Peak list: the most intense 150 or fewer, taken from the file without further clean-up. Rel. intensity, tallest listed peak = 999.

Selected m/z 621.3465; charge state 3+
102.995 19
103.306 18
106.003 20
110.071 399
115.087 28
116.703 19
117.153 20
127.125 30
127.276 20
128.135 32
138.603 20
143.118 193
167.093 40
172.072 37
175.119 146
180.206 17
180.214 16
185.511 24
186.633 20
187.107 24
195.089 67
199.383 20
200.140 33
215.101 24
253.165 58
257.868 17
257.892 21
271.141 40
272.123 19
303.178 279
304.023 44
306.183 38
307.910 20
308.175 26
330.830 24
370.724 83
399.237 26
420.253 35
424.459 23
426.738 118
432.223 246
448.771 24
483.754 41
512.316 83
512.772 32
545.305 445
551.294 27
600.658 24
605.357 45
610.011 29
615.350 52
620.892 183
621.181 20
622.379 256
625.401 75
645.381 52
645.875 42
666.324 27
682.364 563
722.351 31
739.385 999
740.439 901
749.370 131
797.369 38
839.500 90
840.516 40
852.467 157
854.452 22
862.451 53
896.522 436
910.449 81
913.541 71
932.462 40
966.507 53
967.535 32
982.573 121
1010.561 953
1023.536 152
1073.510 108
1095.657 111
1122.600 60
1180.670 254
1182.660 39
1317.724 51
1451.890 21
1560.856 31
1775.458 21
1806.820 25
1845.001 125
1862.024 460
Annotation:
* 110.07 = imm(H)
* 127.13 = tag reporter
* 128.14 = tag reporter
* 167.09 = internal GH-CO
* 172.07 = internal GN
* 175.12 = y1
* 187.11 = internal DV-CO
* 195.09 = internal GH
* 215.10 = internal DV
* 253.17 = b2-NH3
* 271.14 = internal VGN
* 272.12 = internal DVG
* 303.18 = y2
* 308.18 = internal IGH
* 370.72 = b6++
* 399.24 = b3
* 420.25 = b7++
* 426.74 = y7++
* 432.22 = y3
* 448.77 = b8++
* 483.75 = y8++
* 512.32 = b4
* 545.31 = y4
* 615.35 = parent-H2O+++
* 625.40 = b5
* 682.36 = y5
* 722.35 = y6-NH3
* 739.39 = y6
* 740.44 = b6
* 839.50 = b7
* 852.47 = y7
* 896.52 = b8
* 966.51 = y8
* 982.57 = a9
* 1010.56 = b9
* 1023.54 = y9
* 1122.60 = y10
* 1180.67 = b11
* 1317.72 = b12
* 1862.02 = parent
Best match: LRELLDVGNIGHLEQR, almost certain
PTMs: none
Monoisotopic mass: 1861.0170 Da
Precursor error: +0.4 ppm
Bond coverage: 13 of 15
Protein match: 1-phosphatidylinositol 4,5-bisphosphate phosphodiesterase beta-1 (Plcb1, Q9Z1B3)
Location: 86-101
Taxon: Mus musculus
Precursor neutral mass: 1861.018 Da

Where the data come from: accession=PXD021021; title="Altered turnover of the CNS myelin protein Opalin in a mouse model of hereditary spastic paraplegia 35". Species: Mus musculus. Recorded for this sample: material: brain myelin; mixed conditions: wild type and FA2H knockout at 6, 13 and 17 months. The proteins were cleaved with trypsin. Instrument of acquisition: LTQ Orbitrap Velos. Fragment m/z values are singly charged equivalents where a charge could be assigned, and as recorded otherwise.